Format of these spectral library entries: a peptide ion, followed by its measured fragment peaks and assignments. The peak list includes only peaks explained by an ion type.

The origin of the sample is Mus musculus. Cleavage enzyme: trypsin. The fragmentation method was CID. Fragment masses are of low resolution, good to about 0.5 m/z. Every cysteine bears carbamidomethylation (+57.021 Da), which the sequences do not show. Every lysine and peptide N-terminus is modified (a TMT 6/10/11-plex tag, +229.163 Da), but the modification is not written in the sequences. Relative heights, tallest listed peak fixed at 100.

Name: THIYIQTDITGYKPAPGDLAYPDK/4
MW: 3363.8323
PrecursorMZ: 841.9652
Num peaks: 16
376.18 12 y1
491.07 4 y2
588.23 50 y3
589.23 9 y3 isotope
664.95 11 b13+++
751.19 9 y4
818.31 5 b12++
822.00 11 y5
872.33 35 b20+++
917.43 5 y6-H2O
926.57 100 b21+++
975.39 4 y14++
997.23 32 b13++ or b23+++
1081.15 5 b15++
1308.05 11 b20++
1389.57 10 b21++
Probability: 99%